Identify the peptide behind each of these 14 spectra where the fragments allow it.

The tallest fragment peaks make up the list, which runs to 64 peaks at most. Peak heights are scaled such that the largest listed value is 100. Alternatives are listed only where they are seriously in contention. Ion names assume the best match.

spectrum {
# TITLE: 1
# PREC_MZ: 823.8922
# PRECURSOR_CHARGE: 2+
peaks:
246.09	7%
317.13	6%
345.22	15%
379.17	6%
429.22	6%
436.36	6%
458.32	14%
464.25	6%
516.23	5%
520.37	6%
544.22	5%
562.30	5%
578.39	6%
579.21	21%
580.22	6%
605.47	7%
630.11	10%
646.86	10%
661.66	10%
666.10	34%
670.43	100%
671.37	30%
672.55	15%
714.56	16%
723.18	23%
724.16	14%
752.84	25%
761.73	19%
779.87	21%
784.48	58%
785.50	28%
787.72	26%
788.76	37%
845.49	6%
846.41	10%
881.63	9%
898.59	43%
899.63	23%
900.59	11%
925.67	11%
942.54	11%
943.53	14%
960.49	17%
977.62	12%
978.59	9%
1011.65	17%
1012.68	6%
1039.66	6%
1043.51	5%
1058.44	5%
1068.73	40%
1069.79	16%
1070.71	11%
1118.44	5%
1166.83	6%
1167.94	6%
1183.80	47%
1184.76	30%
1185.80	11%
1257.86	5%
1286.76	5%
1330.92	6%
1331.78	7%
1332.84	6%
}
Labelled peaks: none
Interpretation: not identified

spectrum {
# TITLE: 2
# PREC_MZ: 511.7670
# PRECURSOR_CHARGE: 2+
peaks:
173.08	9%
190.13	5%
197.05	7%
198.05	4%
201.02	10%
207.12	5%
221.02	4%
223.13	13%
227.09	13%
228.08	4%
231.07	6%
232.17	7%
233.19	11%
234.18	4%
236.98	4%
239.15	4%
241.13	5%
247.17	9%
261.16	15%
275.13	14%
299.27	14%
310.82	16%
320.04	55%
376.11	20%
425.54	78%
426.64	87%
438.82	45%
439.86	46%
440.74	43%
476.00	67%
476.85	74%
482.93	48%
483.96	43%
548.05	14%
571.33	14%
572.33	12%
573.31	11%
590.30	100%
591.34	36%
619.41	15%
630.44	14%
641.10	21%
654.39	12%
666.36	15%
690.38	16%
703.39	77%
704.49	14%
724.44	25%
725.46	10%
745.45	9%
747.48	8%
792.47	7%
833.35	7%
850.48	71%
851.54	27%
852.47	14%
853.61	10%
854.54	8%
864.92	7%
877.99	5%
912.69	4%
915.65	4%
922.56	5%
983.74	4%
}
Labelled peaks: b2 = 173.08; y2 = 232.17; b3 = 320.04; y6 = 590.30; y6 M+1 = 591.34; b6 = 619.41; b7 = 690.38; y7 = 703.39; y7 M+1 = 704.49; y8-17 = 833.35; y8 = 850.48; y8 M+1 = 851.54
Interpretation: TAFIDAATGR
Conf.: 95%
PTMs: none | Calculated mass: 1021.5193 Da

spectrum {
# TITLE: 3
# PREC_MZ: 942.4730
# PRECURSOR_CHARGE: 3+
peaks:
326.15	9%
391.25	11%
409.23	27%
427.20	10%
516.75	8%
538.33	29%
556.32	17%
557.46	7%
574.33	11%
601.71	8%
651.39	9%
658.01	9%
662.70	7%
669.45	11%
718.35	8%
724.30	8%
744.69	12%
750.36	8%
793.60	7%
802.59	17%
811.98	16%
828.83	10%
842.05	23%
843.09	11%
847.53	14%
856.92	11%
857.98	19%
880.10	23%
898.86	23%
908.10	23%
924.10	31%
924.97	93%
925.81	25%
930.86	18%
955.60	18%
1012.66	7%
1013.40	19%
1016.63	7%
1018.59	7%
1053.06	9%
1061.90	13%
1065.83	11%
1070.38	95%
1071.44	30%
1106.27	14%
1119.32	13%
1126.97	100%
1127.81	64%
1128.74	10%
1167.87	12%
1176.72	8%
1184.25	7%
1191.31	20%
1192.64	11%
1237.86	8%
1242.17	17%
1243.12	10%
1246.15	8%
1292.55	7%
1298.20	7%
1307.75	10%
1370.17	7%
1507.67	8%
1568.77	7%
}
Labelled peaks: b3-18 = 326.15; b4-18 = 427.20; b5-18 = 556.32; b5-18 M+1 = 557.46; b5 = 574.33; b6-18 or y17-18^3+ = 669.45; b7 = 802.59; y14^2+ = 842.05; y7 = 847.53; y15^2+ = 898.86; y16^2+ = 955.60; b9-17 = 1013.40; y18^2+ = 1070.38; y19^2+ = 1126.97; y20^2+ = 1191.31; y22^2+ = 1292.55
Interpretation: ELTTEIDNNIEQISSYKSEITELR
Conf.: 90%
PTMs: none | Calculated mass: 2824.3978 Da | Source protein: Keratin, type I cytoskeletal 10 (KRT10, P13645)

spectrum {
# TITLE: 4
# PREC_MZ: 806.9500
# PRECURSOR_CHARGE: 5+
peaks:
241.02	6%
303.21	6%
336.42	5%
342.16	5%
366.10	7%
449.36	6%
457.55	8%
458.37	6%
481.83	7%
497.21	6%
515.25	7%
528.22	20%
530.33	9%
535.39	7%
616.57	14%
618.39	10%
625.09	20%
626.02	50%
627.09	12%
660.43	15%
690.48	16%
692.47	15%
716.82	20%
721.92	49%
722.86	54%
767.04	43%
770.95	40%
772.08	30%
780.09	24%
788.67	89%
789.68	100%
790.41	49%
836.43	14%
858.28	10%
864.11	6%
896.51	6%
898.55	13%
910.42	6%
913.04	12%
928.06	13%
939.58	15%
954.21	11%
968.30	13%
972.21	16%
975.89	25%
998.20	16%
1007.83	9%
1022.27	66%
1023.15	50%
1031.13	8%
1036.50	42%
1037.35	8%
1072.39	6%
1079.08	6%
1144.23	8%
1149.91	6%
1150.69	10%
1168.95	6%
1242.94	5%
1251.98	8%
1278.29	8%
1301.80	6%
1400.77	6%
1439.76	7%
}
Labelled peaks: none
Interpretation: unassigned

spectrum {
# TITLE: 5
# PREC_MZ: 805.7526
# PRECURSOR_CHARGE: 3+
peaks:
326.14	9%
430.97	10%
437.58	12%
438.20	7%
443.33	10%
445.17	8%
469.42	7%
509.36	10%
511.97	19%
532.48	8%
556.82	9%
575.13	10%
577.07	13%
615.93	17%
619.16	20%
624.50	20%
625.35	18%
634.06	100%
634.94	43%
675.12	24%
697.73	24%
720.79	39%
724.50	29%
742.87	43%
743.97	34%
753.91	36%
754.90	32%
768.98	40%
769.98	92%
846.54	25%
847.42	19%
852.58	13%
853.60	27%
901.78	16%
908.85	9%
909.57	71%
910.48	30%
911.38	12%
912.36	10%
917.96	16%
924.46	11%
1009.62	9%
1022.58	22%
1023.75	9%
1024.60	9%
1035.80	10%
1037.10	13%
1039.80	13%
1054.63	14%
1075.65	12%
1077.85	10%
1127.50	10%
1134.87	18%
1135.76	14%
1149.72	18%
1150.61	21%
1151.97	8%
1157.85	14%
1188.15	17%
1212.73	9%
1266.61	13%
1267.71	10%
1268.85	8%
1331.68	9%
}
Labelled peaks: b5-17 or b12-18^2+ = 509.36; y9^2+ = 511.97; y11^2+ = 634.06; b15^2+ = 697.73; y6 = 724.50; b16^2+ = 753.91; b18^2+ = 846.54; y7 = 852.58; y17^2+ = 853.60; y8 = 909.57; y8 M+1 = 910.48; y9 = 1022.58; y9 M+1 = 1023.75; b12 = 1035.80; b13 = 1149.72; y11 = 1266.61; y11 M+1 = 1267.71
Interpretation: KIGQVAIGGPGGNPFLGQQM[+15.9949]SSQK
Conf.: 90%
PTMs: oxidation on M20 | Calculated mass: 2414.2376 Da

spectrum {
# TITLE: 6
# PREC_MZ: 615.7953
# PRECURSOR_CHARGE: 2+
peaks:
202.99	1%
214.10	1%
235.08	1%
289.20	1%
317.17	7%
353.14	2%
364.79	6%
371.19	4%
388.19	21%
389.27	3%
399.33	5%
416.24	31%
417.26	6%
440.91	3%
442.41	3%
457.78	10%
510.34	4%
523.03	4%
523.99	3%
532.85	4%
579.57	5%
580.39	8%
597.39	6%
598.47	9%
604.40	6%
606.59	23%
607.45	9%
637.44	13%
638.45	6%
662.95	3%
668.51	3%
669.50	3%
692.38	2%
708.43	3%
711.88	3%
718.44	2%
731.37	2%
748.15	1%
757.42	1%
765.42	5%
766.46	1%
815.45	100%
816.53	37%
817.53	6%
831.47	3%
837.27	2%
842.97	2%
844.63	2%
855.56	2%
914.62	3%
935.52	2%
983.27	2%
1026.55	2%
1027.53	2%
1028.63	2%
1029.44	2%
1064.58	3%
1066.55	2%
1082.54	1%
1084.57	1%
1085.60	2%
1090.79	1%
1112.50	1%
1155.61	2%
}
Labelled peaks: b3 = 317.17; a4 = 388.19; b4 = 416.24; b4 M+1 = 417.26; y8^2+ = 457.78; prec-18^2+ = 606.59; y7 = 815.45; y7 M+1 = 816.53; y8 = 914.62; y9 = 1028.63
Interpretation: SDNVPEDDIVK
Conf.: 85%
PTMs: none | Calculated mass: 1229.5776 Da | Source protein: Uncharacterized protein (D5086_015908, A0ACC4BT51)

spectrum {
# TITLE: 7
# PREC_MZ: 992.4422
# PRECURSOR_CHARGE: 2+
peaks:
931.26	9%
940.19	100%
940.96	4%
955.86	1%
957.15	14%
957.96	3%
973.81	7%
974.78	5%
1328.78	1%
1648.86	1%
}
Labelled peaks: none
Interpretation: unknown

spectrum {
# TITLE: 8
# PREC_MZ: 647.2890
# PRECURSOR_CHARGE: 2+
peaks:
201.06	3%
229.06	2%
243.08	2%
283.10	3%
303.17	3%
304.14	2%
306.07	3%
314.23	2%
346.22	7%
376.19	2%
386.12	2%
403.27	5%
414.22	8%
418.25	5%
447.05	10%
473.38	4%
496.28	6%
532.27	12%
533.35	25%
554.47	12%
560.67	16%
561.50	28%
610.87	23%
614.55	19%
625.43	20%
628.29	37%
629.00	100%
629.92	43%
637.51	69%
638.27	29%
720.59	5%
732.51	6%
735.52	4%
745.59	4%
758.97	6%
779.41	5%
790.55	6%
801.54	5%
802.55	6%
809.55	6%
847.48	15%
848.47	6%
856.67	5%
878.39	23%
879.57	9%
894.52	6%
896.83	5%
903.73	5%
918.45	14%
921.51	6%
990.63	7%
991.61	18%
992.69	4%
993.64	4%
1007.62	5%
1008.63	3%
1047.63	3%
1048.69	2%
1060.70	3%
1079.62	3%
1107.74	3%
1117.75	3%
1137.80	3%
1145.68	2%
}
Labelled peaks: a2 = 201.06; b2 = 229.06; y2 = 303.17; b3 = 376.19; y3 = 418.25; b4 = 447.05; y4 = 532.27; y9^2+ = 533.35; y6 = 732.51; y7 = 847.48; y8 = 918.45; b9 = 991.61; b9 M+1 = 992.69; y9-18 = 1047.63
Interpretation: DLFADAENDQR
Conf.: 90%
PTMs: none | Calculated mass: 1292.5633 Da

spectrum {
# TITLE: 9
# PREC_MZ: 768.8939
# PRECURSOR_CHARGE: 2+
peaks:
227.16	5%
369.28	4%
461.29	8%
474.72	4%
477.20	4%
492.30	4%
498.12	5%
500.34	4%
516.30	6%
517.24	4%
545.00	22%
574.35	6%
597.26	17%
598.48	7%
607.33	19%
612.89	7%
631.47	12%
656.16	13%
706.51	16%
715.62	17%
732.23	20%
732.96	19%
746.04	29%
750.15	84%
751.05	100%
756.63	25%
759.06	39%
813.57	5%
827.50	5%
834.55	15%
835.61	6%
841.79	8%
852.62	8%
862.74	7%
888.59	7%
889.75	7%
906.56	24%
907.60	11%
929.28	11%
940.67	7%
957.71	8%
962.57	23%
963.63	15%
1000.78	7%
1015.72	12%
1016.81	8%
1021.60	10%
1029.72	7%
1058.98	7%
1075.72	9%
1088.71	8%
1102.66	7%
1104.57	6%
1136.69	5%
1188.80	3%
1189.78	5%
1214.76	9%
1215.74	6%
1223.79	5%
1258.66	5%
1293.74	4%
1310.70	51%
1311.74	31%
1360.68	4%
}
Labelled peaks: b2 = 227.16; y4-18 = 492.30; b5 = 516.30; y5 = 597.26; b6 = 631.47; y12^2+ = 656.16; b8 = 827.50; y8-18 = 888.59; y8 = 906.56; y8 M+1 = 907.60; b9 = 940.67; y9 = 1021.60; y10 = 1136.69; y11 = 1223.79; y12-17 = 1293.74; y12 = 1310.70; y12 M+1 = 1311.74
Interpretation: IISSDDPVISDTFK
Conf.: 98%
PTMs: none | Calculated mass: 1535.7719 Da

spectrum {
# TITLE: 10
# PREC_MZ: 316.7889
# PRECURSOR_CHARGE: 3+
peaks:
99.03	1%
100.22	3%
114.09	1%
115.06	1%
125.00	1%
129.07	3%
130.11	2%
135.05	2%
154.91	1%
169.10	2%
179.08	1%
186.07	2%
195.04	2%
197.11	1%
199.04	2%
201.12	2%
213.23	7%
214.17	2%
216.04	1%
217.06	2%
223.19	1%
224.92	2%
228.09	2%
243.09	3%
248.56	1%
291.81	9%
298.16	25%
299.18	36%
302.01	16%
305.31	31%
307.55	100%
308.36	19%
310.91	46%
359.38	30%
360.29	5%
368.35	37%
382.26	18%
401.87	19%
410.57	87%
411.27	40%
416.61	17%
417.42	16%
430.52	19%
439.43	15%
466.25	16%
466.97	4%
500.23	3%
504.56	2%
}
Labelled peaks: none
Interpretation: no confident match

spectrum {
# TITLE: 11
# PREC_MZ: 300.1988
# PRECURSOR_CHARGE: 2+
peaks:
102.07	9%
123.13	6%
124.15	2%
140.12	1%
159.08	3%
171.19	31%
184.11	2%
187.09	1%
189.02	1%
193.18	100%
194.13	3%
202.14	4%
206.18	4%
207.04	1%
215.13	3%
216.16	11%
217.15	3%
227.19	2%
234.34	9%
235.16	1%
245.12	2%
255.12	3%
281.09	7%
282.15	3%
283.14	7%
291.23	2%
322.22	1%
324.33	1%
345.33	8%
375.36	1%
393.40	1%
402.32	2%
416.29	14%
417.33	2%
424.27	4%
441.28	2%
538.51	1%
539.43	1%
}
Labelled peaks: none
Interpretation: no peptide assigned

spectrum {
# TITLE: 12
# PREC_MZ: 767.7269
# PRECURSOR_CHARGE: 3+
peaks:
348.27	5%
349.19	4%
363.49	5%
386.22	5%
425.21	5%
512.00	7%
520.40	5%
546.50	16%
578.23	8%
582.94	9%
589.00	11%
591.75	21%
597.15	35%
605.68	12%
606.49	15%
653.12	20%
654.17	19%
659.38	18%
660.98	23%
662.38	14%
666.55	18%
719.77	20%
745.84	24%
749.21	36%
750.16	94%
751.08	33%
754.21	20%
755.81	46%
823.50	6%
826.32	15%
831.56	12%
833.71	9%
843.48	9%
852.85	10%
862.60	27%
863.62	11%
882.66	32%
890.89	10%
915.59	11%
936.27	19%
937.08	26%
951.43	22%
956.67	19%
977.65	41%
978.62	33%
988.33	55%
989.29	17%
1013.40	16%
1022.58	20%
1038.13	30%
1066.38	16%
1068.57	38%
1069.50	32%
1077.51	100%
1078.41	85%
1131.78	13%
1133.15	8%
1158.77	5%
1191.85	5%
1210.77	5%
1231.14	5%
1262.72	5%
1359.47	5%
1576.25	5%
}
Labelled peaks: none
Interpretation: no reliable match

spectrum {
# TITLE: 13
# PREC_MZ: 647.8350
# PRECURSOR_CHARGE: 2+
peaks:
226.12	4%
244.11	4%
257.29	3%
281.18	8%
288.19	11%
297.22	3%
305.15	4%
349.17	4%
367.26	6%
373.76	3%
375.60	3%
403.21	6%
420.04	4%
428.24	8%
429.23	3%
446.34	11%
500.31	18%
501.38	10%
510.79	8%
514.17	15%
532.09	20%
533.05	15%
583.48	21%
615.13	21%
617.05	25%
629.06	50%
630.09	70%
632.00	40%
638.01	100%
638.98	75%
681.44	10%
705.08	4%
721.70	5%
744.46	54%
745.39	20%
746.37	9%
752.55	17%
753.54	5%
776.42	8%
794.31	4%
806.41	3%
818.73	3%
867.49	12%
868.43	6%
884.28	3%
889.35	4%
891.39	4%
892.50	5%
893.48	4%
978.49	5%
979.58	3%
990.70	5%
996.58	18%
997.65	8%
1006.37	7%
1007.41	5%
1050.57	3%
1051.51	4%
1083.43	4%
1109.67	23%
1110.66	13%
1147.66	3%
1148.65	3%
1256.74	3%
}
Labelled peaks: y3-17 = 288.19; y3 = 305.15; b4 = 428.24; b4 M+1 = 429.23; y6 = 681.44; y7 = 752.55; y7 M+1 = 753.54; y8 = 867.49; y8 M+1 = 868.43; y9-18 = 978.49; b9 = 990.70; y9 = 996.58; y9 M+1 = 997.65; y10 = 1109.67; y10 M+1 = 1110.66; b11 = 1148.65
Interpretation: GKLEDAVNYGTK
Conf.: 95%
PTMs: none | Calculated mass: 1293.6565 Da

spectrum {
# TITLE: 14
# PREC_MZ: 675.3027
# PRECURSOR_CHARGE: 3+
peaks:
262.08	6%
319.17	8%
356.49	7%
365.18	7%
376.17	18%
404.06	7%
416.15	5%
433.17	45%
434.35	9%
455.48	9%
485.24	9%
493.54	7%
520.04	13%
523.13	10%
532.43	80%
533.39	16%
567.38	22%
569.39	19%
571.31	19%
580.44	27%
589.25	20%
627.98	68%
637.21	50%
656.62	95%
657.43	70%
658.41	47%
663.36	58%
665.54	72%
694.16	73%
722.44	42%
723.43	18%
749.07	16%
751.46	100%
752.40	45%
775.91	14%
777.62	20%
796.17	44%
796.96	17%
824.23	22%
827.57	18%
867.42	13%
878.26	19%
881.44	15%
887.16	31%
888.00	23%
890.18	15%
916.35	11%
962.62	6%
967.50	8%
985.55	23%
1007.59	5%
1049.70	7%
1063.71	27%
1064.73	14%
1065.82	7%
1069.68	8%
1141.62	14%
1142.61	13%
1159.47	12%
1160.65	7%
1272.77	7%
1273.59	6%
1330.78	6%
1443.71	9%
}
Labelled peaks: none
Interpretation: unknown

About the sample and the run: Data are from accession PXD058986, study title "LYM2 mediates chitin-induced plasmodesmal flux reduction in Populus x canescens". Origin (species): Populus tremula x Populus alba. The study asks whether poplar LYM2 paralogs and PcLYM2-2 splice variants are made as proteins and bind chitin. Leaf protein extracts of soil-grown grey poplar were enriched on chitin magnetic beads, and the pull-downs were separated by SDS-PAGE, digested in-gel and analysed by LC-MS/MS; there is no control group. Enzymatic digestion was performed using trypsin. Acquisition instrument: LTQ Orbitrap Velos. Fragment tolerance: 0.5 m/z.